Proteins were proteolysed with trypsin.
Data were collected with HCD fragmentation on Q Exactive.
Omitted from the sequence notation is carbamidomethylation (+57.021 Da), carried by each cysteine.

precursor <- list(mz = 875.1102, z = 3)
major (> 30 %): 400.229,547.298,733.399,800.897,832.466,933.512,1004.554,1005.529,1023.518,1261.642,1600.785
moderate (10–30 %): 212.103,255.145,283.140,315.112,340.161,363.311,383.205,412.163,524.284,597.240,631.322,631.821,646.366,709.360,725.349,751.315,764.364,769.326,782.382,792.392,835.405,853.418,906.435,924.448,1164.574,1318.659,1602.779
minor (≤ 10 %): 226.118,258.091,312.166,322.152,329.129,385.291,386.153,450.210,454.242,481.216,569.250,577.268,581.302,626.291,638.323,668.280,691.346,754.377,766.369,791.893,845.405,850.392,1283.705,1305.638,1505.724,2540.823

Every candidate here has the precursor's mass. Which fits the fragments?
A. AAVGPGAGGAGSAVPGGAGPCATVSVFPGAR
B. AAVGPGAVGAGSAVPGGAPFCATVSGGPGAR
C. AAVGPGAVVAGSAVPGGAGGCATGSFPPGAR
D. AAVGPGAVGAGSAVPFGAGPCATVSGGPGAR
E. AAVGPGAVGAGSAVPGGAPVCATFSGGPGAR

Option A: AAVGPGAGGAGSAVPGGAGPCATVSVFPGAR. Per candidate, the matched b and y ions number 21 for A, 2 for B, 2 for C, 2 for D and 2 for E.

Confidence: firm, 99%
Ions assigned:
  212.103 int. GPG
  226.118 int. PGA
  258.091 int. PC
  283.140 int. GPGA
  315.112 int. GPC
  329.129 int. PCA
  340.161 int. PGAGG
  383.205 y4-NH3
  400.229 y4
  524.284 b7
  547.298 y5
  581.302 b8
  631.322 y12++
  631.821 y12++ isotope
  638.323 b9
  646.366 y6
  691.346 b10-H2O
  709.360 b10
  733.399 y7
  791.893 y17-H2O++
  792.392 y17-NH3++
  800.897 y17++
  832.466 y8
  835.405 b12-H2O
  853.418 b12
  906.435 b13-H2O
  924.448 b13
  933.512 y9
  1004.554 y10
  1023.518 b14
  1164.574 y11
  1261.642 y12
  1305.638 b18
  1318.659 y13
  1600.785 y17